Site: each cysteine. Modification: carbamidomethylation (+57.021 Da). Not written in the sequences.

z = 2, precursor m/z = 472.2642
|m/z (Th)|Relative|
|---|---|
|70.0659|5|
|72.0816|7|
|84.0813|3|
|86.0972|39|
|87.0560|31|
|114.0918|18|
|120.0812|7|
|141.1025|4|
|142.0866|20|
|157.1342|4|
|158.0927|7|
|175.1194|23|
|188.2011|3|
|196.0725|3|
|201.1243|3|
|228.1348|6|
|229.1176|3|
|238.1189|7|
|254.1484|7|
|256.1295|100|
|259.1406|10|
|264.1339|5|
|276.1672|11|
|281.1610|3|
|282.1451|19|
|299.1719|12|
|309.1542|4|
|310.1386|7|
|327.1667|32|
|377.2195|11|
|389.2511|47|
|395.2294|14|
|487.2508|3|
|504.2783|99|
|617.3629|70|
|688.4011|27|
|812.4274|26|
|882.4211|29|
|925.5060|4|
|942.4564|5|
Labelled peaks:
y1 +R 175.1194
y2 +T 276.1672
y3 +L 389.2511
y4 +D 504.2783
y5 +L 617.3629
y6 +A 688.4011
b1 +(fo)-L 142.0866
b2 +N 256.1295
b3 +A 327.1667
y1-NH3 158.0927
y2-NH3 259.1406
y4-NH3 487.2508
b2-H2O 238.1189
b3-H2O 309.1542
b3-NH3 310.1386
a1 114.0918
a2 228.1348
a3 299.1719
internal LD-CO 201.1243
internal LD 229.1176
imm. L/I 86.0972
imm. N 87.0560
First choice: (fo)-LNALDLTR (0.85)
Mods: formylation on the N-terminus | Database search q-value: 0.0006 | Protein: BCAS2 protein (SMACR_03234, A0A8S8ZWN6) | Position in protein: 82-89 | Taxon: Sordaria macrospora | Order not fixed by the main ion series: none

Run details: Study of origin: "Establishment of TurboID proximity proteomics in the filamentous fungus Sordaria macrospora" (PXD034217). Organism: Sordaria macrospora. Recorded for this sample: material: mycelium; medium: Sordaria Westergaard's medium with 50 nM biotin and 40 mg/L arginine; time: 4 days growth; treatment: biotin boost 10 µM, 30 min; extract: biotin affinity purification (Strep-Tactin). The digest was prepared with trypsin. Instrument used: Q Exactive HF. The software merged each recognised isotope cluster into one peak at charge 1.